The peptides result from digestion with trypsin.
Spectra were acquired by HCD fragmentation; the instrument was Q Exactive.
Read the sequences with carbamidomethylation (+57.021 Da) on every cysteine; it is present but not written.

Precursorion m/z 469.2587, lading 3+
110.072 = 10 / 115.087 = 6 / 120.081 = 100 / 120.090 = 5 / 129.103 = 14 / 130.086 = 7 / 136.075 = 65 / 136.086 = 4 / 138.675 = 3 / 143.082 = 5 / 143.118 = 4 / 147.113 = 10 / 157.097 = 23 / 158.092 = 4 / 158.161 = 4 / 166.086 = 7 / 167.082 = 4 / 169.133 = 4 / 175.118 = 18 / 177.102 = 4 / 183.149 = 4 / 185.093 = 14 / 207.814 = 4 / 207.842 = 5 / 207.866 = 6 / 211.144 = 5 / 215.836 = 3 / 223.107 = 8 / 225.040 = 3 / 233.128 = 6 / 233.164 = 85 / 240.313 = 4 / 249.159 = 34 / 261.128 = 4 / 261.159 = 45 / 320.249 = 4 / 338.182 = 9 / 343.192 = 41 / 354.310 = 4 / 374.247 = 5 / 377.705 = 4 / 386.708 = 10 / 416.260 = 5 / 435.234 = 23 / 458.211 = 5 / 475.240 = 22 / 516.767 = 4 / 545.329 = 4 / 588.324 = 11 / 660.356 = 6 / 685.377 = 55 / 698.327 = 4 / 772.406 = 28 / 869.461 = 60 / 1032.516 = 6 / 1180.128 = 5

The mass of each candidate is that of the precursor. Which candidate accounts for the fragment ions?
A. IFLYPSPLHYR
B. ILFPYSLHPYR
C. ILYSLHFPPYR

The answer is A, IFLYPSPLHYR. Compare the matched b and y ions: 14 for A, 10 for B and 3 for C.

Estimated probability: 99%
Peaks accounted for: 175.118 is y1, 338.182 is y2, 475.240 is y3, 588.324 is y4, 685.377 is y5, 343.192 is y5 2+, 772.406 is y6, 386.708 is y6 2+, 869.461 is y7, 435.234 is y7 2+, 1032.516 is y8, 516.767 is y8 2+, 261.159 is b2, 374.247 is b3, 158.092 is y1-NH3, 458.211 is y3-NH3, 377.705 is y6-H2O 2+, 233.164 is a2, 157.097 is PS-CO internal, 167.082 is PS-H2O internal, 183.149 is PL-CO internal, 185.093 is PS internal, 211.144 is PL internal, 110.072 is imm H, 120.081 is imm F, 136.075 is imm Y